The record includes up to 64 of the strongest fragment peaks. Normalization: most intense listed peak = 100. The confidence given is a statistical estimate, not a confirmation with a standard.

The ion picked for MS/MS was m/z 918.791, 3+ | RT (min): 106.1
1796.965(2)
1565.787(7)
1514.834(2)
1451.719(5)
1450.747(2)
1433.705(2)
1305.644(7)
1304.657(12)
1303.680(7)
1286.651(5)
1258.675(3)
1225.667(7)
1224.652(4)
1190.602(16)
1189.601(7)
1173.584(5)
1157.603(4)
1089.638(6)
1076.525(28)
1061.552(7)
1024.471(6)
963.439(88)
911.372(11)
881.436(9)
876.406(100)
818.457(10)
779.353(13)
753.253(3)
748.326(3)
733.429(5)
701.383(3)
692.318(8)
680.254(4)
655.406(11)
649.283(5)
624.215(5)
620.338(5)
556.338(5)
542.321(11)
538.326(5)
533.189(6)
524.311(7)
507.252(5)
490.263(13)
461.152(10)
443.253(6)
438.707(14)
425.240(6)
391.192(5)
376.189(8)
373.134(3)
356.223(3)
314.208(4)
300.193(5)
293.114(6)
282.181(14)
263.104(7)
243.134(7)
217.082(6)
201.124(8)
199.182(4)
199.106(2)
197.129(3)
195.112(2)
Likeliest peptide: VSLLEIYNEELFDLLSPSSDVSER (prob. 90%)
Chemical formula: C122H192N28O44; Theoretical neutral mass: 2753.3647 Da; Bond coverage: 16 of 23; Source protein: Kinesin-like protein KIF11 (Kif11, Q6P9P6); Location: 157-180; Precursor neutral mass: 2753.351 Da
Ion assignments: 201.124 int(SL), 217.082 int(SE), 243.134 int(LE), 263.104 int(FD), 282.181 b3-H2O, 300.193 b3, 314.208 int(SLL), 373.134 int(NEE), 376.189 int(LFD), 391.192 y3, 438.707 y8²⁺, 443.253 int(SLLE), 490.263 y4, 524.311 b5-H2O, 542.321 b5, 655.406 b6, 692.318 y6, 779.353 y7, 818.457 b7, 876.406 y8, 963.439 y9, 1061.552 b9, 1076.525 y10, 1173.584 b10-NH3, 1189.601 y11, 1190.602 b10, 1286.651 b11-NH3, 1303.680 b11, 1304.657 y12, 1433.705 b12-NH3, 1450.747 b12, 1451.719 y13, 1565.787 b13

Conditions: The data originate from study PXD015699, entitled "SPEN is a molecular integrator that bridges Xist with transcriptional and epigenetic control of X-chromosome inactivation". The sample comes from Mus musculus. Conditions of this sample: material: nuclear extract; extract: GFP-trap immunoprecipitate. Enzymatic digestion was performed using trypsin. Instrument and fragmentation method: Q Exactive HF-X, HCD.